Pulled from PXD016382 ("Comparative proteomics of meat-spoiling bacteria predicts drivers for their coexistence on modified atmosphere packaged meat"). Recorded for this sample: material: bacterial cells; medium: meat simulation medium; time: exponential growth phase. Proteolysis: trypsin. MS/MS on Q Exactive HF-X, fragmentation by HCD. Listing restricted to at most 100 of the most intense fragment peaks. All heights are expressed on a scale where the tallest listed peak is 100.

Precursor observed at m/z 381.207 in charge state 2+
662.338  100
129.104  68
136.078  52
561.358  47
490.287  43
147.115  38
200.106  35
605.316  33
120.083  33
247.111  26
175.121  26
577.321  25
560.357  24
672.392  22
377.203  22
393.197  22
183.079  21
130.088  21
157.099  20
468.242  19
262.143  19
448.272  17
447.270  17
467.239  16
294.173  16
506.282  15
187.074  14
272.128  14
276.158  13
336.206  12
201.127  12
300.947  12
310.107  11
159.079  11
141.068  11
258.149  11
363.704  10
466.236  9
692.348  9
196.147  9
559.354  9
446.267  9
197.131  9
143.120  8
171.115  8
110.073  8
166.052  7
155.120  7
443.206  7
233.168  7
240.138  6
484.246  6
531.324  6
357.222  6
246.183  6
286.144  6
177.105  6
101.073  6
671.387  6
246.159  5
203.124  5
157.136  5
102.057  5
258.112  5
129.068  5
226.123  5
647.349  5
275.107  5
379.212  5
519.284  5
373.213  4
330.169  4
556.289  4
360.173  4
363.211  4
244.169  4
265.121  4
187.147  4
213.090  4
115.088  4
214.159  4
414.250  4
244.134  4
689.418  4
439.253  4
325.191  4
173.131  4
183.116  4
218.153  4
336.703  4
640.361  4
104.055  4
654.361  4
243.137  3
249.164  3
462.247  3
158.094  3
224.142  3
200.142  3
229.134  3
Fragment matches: 662.338 y6, 129.104 a2, 490.287 y4, 605.316 y5, 175.121 y1, 377.203 y3, 157.099 b2, 272.128 b3, 286.144 int. GDI, 246.159 y2, 360.173 y3-17, 244.134 a3, 104.055 imm. M, 158.094 y1-17, 229.134 y2-17
Peptide call: VGDIMAR
Match confidence: confident
Also possible: none close
Modified residues: none; Share of listed intensity explained: 28%; Bond coverage: 6 of 6; Measured neutral mass: 760.399 Da
Another precursor seems to contribute: ADALSMR, charge 2, m/z 382.20; its peaks: 187.074 b2, 258.112 b3, 393.197 y3, 506.282 y4, 577.321 y5, 692.348 y6